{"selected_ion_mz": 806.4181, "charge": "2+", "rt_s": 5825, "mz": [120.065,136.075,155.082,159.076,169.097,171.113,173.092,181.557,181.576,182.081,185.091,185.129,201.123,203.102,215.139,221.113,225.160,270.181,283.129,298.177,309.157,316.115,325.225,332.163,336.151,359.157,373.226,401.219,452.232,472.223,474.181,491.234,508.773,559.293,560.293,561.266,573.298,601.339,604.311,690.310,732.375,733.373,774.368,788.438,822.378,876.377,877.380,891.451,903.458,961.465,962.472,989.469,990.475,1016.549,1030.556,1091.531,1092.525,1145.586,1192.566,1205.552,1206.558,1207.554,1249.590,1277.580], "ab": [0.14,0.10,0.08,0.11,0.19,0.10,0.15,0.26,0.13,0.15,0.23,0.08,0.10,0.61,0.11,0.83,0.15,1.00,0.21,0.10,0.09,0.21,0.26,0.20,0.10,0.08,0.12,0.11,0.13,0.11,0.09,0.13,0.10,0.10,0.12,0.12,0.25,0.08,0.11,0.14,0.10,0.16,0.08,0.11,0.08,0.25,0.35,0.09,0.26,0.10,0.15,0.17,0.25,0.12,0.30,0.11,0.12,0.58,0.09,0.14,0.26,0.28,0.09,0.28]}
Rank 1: M[Oxidation]NTKLALDLEIATY
Conf.: confident, 99%
Formula: C71H118N16O24S | Bonds covered: 8 of 13 | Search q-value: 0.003 | Protein match: Keratin, type II cytoskeletal 1 (KRT1, P04264) | Protein positions: 469-482 | Organism: Homo sapiens | Order taken from the database: M1-K4, A6-L7, I11-A12
Annotation:
| m/z | ion |
|---|---|
| 136.075 | immonium Y |
| 182.081 | y1 |
| 283.129 | y2 |
| 336.151 | y3-H2O |
| 452.232 | b8²⁺ |
| 491.234 | b4 |
| 508.773 | b9²⁺ |
| 573.298 | b10²⁺ |
| 604.311 | b5 |
| 788.438 | b7 |
| 903.458 | b8 |
| 1016.549 | b9 |
| 1145.586 | b10 |

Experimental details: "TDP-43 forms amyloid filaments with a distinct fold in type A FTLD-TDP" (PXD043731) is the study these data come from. The analysed material came from Homo sapiens. Sarkosyl-insoluble, pronase-treated TDP-43 filaments dissolved in HFIP, reduced, alkylated, chymotrypsin-digested, STAGE-tip fractionated; nanoLC C18 (HSS T3) on Orbitrap Eclipse, DDA HCD MS2. The peptides come from proteins digested with chymotrypsin. Note that the data were acquired on Orbitrap Eclipse with HCD fragmentation.